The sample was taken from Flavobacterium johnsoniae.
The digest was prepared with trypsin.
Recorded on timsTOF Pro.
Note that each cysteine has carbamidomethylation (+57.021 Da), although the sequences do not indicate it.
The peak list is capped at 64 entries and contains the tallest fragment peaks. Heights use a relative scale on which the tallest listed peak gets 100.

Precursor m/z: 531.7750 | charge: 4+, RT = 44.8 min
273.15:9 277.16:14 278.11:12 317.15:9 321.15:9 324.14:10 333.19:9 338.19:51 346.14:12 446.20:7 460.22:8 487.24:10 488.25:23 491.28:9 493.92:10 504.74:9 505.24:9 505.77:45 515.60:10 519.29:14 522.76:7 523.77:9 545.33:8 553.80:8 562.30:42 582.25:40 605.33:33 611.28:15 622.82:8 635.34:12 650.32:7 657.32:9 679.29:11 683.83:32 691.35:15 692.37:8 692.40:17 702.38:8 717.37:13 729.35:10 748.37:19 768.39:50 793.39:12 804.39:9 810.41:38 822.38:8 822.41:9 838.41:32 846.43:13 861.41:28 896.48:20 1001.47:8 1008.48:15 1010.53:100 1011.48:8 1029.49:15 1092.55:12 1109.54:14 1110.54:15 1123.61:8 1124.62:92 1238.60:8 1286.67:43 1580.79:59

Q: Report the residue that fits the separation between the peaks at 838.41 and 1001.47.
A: Taking the difference yields 163.06, in agreement with tyrosine (Y), residue mass 163.06.

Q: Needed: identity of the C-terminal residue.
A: Lysine (K)

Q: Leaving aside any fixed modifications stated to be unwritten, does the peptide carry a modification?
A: No modifications to list.

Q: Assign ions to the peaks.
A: 491.28 is y5 | 605.33 is y6 | 768.39 is y7 | 896.48 is y8 | 1010.53 is y10 | 505.77 is y10^2 | 1123.61 is y11 | 562.30 is y11^2 | 1286.67 is y12 | 717.37 is y13^2 | 333.19 is b3 | 838.41 is b7 | 1001.47 is b8 | 810.41 is a7

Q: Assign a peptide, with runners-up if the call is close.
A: FGKTEQFYLGGKYNTVSGK (0.99)